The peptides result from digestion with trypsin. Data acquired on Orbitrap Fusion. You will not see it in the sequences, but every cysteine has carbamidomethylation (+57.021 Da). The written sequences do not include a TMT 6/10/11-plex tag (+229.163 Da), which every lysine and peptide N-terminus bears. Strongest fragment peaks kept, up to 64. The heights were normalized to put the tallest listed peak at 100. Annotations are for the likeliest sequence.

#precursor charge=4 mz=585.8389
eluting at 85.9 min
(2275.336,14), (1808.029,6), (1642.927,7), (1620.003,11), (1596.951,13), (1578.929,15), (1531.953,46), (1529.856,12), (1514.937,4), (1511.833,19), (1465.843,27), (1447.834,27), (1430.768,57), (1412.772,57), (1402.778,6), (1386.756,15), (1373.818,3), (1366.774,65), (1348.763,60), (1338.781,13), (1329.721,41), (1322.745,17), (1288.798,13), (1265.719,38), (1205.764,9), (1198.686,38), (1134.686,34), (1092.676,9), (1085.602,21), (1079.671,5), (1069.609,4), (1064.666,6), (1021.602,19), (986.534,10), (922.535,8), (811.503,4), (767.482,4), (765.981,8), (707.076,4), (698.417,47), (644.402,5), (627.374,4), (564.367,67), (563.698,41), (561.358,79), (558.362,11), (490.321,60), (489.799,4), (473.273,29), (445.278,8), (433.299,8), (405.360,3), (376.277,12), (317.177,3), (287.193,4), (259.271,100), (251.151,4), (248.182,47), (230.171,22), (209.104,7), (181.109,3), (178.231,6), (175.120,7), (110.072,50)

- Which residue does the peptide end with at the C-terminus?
  Lysine (K).

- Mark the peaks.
  110.072  H immonium
230.171  tag ion
376.277  y1
433.299  y2
490.321  y3
561.358  y4
698.417  y5
811.503  y6
922.535  b7-CH4SO
986.534  b7
1021.602  b8-CH4SO
1085.602  b8
1134.686  b9-CH4SO
1198.686  b9
1329.721  b10
1366.774  b11-CH4SO
1402.778  a11
1412.772  b11-H2O
1430.768  b11
1465.843  y12-H2O
1511.833  b12-H2O
1529.856  b12
1578.929  b13-CH4SO
1642.927  b13

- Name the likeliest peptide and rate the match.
  M(+15.99)GRPAVEVIMTVLHAGGK (0.95)